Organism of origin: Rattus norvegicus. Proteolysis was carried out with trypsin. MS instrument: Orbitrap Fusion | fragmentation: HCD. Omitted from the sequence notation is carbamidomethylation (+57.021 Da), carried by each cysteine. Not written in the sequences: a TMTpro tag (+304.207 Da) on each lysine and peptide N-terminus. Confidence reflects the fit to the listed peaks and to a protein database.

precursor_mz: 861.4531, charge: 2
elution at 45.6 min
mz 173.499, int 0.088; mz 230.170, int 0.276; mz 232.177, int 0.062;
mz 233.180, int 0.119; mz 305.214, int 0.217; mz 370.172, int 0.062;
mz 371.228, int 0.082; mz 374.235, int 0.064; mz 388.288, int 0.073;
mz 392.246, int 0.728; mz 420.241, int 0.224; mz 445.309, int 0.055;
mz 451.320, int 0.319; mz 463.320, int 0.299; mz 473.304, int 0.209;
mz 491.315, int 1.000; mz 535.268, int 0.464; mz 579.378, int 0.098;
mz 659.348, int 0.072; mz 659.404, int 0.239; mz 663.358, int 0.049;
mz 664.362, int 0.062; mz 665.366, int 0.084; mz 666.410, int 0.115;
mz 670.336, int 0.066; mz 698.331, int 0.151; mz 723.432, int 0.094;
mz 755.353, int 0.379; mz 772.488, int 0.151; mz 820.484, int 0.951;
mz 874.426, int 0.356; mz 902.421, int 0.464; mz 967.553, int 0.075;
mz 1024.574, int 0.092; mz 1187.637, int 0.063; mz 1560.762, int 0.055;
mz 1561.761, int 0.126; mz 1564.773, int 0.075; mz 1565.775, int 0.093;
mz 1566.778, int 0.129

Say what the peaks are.
451.320 [y1+], 579.378 [y2+], 666.410 [y3+], 723.432 [y4+], 820.484 [y5+], 967.553 [y6+], 1024.574 [y7+], 1187.637 [y8+], 420.241 [b1+], 535.268 [b2+], 698.331 [b3+], 755.353 [b4+], 902.421 [b5+], 392.246 [a1+], 670.336 [a3+], 874.426 [a5+], 370.172 [internal PGSQ], 305.214 [whole tag]

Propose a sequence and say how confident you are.
DDYGFPGSQK
Estimated confidence: 0.99
Other contenders: nothing close